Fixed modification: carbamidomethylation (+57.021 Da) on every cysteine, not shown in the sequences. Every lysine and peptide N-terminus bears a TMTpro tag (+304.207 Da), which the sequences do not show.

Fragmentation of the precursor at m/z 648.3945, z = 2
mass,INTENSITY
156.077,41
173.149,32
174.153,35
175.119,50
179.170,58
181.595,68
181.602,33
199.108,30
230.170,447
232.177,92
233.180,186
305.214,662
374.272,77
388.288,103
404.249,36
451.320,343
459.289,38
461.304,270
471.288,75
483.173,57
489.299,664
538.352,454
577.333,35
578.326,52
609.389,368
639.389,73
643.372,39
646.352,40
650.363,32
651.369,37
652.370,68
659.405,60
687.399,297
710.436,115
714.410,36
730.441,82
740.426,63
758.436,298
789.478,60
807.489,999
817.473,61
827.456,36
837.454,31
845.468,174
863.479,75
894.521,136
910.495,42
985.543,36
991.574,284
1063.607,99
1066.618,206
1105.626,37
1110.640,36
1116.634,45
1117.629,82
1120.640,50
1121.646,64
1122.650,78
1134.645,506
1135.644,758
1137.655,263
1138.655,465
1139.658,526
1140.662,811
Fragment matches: 305.214 is tag ion, 374.272 is a1, 404.249 is y5++, 451.320 is y1, 461.304 is a2, 471.288 is b2-H2O, 489.299 is b2, 538.352 is y2, 609.389 is y3, 639.389 is p-H2O++, 659.405 is a4, 687.399 is b4, 710.436 is y4, 730.441 is a5, 740.426 is b5-H2O, 758.436 is b5, 789.478 is y5-H2O, 807.489 is y5, 817.473 is a6, 827.456 is b6-H2O, 845.468 is b6, 894.521 is y6
ID: PSPTASK (firm, 99%)
Mass error: +0.2 ppm
Share of listed intensity explained: 47%
Bond coverage: 6 of 6
Neutral mass: 1294.774 Da
Stretches of unproven order: none

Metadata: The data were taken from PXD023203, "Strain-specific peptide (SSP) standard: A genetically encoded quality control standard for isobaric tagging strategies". The sample was taken from Mus musculus. Sample conditions: material: liver; mixed channels: liver from 8 mouse strains (129S1/SvImJ, A/J, C57BL/6J, CAST/EiJ, NOD/ShiLtJ, NZO/HlLtJ, PWK/PhJ, WSB/EiJ). The protein sample was treated with trypsin for digestion. Setup: Orbitrap Eclipse, HCD.